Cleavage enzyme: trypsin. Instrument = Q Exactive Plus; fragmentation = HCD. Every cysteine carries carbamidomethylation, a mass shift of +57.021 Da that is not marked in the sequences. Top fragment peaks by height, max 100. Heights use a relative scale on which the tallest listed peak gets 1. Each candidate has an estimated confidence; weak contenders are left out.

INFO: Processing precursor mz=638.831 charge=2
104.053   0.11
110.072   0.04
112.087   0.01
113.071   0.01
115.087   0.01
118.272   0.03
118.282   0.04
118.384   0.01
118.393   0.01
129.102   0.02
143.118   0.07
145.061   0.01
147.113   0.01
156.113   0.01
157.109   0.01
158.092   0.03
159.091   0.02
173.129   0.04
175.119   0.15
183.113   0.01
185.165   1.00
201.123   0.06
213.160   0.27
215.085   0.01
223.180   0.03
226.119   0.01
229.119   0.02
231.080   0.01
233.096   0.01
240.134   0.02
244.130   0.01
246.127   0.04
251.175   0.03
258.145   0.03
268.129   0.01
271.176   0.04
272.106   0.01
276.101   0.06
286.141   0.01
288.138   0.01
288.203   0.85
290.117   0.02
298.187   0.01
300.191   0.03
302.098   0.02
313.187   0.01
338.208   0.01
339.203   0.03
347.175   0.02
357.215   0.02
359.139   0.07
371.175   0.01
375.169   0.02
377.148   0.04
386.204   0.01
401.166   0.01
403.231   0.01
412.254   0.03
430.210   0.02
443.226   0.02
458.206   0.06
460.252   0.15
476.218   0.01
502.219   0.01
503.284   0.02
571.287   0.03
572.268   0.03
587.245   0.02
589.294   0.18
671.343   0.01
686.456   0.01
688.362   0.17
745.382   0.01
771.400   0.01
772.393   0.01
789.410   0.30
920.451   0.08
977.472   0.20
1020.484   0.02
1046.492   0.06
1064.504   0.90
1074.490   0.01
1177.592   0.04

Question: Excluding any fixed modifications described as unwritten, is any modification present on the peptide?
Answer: No, none.

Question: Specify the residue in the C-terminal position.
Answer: Arginine (R).

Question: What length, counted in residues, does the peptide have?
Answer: 12 residues.

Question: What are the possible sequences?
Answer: VISGMTVEGDLR
Estimated probability: 99%

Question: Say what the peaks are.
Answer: a2 185.165, y10 1064.504, y2 288.203, y7 789.410, b2 213.160, y9 977.472, y4 460.252, y1 175.119, immonium M 104.053, y8 920.451, int(IS) 201.123, int(SGM) 276.101, y10-18 1046.492, int(IS-28) 173.129, int(SGMT) 377.148, y2-17 271.176, y11 1177.592, int(ISG) 258.145, b3 300.191, b4-18 339.203, y5-17 572.268, b6-18 571.287, y1-17 158.092, int(ISG-18) 240.134, b4 357.215, int(EGD) 302.098, y4-17 443.226, int(GMT) 290.117, int(VE) 229.119, int(MT) 233.096, y3 403.231, y7-18 771.400, y3-17 386.204, int(VEG) 286.141, int(GMT-18) 272.106, int(IS-18) 183.113, int(MT-18) 215.085, int(SG) 145.061, int(VEGD) 401.166, int(VEG-18) 268.129, immonium R-17 112.087, y1-18 157.109

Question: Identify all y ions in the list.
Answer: y1, y2, y3, y4, y7, y8, y9, y10 and y11.

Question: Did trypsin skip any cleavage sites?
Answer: No, none.